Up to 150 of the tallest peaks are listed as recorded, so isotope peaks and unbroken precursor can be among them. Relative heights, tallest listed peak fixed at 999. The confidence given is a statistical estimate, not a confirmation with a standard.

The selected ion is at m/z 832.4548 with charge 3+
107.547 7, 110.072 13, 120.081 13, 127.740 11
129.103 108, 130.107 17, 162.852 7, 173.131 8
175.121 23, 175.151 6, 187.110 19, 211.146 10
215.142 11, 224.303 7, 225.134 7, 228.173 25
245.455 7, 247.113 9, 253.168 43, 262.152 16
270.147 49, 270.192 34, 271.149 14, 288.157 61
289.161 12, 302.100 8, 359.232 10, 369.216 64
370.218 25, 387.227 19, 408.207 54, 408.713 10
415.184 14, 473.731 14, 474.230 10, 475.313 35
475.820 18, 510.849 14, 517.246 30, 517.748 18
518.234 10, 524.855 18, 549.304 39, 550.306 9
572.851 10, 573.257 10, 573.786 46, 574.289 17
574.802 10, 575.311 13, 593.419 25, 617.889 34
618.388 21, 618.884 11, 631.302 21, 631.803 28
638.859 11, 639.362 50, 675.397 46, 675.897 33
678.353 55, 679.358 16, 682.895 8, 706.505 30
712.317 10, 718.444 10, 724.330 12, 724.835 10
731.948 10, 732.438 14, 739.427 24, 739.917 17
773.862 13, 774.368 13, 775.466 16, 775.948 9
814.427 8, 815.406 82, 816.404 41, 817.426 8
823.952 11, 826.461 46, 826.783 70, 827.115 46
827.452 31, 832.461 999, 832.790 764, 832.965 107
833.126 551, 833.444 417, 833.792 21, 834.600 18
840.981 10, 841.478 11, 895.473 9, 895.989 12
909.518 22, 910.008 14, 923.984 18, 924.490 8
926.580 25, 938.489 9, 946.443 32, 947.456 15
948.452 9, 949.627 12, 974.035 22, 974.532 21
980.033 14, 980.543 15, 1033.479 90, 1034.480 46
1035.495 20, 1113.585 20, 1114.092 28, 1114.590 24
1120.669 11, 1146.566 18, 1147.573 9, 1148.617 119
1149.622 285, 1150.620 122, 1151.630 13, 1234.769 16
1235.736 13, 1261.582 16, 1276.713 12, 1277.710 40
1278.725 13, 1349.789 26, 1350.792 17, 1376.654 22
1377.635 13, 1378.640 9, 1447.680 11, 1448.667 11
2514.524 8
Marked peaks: 110.072 = H immonium; 175.121 = y1; 211.146 = internal-PL; 253.168 = b2-NH3; 262.152 = y2; 270.192 = b2; 302.100 = internal-ADD; 408.207 = y7(2+); 408.713 = y7(2+) M+1; 415.184 = internal-ADDI; 473.731 = y8(2+); 474.230 = y8(2+) M+1; 475.313 = b8(2+); 517.246 = y9(2+); 517.748 = y9(2+) M+1; 524.855 = b9(2+); 549.304 = y5; 550.306 = y5 M+1; 573.786 = y10(2+); 574.289 = y10(2+) M+1; 593.419 = b5; 617.889 = b11(2+); 618.388 = b11(2+) M+1; 618.884 = b11(2+) M+2; 631.302 = y11(2+); 631.803 = y11(2+) M+1; 675.397 = b12(2+); 675.897 = b12(2+) M+1; 678.353 = y6; 679.358 = y6 M+1; 706.505 = b6; 724.330 = y13(2+); 724.835 = y13(2+) M+1; 731.948 = b13(2+); 773.862 = y14(2+); 774.368 = y14(2+) M+1; 775.466 = b14(2+); 815.406 = y7; 816.404 = y7 M+1; 826.461 = p-H2O(3+); 826.783 = p-NH3(3+); 827.115 = p-NH3(3+) M+1; 827.452 = p-NH3(3+) M+2; 832.461 = p(3+); 832.790 = p(3+) M+1; 833.126 = p(3+) M+2; 834.600 = b7; 840.981 = b15(2+); 841.478 = b15(2+) M+1; 909.518 = b16(2+); 946.443 = y8; 949.627 = b8; 974.035 = b17(2+); 974.532 = b17(2+) M+1; 1033.479 = y9; 1034.480 = y9 M+1; 1113.585 = y20(2+); 1114.092 = y20(2+) M+1; 1114.590 = y20(2+) M+2; 1146.566 = y10; 1147.573 = y10 M+1; 1234.769 = b11; 1261.582 = y11; 1349.789 = b12; 1350.792 = b12 M+1; 1447.680 = y13
Shortlist:
1. LRPLILKDVADDISMHESTVSR - very strong, 99%
Mass error: +8.5 ppm | Matched intensity: 64% | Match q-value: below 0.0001 | Residues whose order the peaks leave open: L1-R2, P3-I5, A10-D11, S18-V20
Apparently also in the isolation window: SVTVKPGMELFIVSR, 2+, precursor 831.97. Ions: 187.110 = b2; 288.157 = b3; 387.227 = b4; 1148.617 = y10; 1276.713 = y11

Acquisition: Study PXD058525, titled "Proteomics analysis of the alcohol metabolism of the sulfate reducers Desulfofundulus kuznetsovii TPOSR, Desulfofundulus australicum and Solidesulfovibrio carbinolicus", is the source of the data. The sample: material: cells; genotype: wild type; treatment: electron donor: ethanol; dose: 20 mM; medium: sulfate basal medium with cobalt and vitamin B12; time: mid-exponential phase. Digestion protease: trypsin. Acquired on Orbitrap Exploris 480 with HCD.